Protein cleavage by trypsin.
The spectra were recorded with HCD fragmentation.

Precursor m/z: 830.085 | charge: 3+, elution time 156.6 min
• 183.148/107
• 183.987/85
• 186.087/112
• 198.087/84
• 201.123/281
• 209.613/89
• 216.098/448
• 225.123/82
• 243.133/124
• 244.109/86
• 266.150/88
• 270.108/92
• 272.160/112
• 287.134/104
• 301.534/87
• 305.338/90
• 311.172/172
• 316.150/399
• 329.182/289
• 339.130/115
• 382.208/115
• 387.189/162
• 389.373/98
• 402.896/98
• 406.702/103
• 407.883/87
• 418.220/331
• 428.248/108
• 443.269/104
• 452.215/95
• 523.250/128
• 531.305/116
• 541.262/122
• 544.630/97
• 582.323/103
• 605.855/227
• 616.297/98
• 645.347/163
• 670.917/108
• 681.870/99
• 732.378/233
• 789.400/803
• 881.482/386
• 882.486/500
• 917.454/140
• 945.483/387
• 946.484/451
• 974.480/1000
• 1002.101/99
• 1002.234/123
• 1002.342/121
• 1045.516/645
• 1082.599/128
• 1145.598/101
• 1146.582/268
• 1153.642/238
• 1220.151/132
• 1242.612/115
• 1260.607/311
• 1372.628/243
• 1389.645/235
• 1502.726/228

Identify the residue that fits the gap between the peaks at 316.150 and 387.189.
Observed difference: 71.039. Matching residue: alanine (A). Residue mass: 71.037.

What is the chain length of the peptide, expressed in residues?
25 residues.

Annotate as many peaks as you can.
974.48 (y9); 789.40 (y7); 1045.52 (y10); 216.10 (internal-NT); 316.15 (b3); 418.22 (y3); 1260.61 (y12); 329.18 (internal-TAGV); 201.12 (b2); 1372.63 (y13-NH3); 1389.65 (y13); 732.38 (y6); 1502.73 (y14); 645.35 (y5); 387.19 (b4); 917.45 (y8); 243.13 (internal-IE); 541.26 (b6-H2O); 531.31 (y4); 272.16 (internal-VTA); 186.09 (internal-GQ); 287.13 (internal-NTA); 616.30 (b7); 209.61 (y3(2+)); 244.11 (internal-GW); 198.09 (internal-NT-H2O); 225.12 (internal-IE-H2O)

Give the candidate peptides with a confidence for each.
SLDATAGVTAVIENTAGQGSNLGWR (confidence 99%)

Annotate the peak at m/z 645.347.
Peak at m/z 645.347, assigned y5: the last 5 residues (NLGWR), charge 1+.

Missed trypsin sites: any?
Missed cleavages: none.

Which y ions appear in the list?
y3, y4, y5, y6, y7, y8, y9, y10, y12, y13 and y14.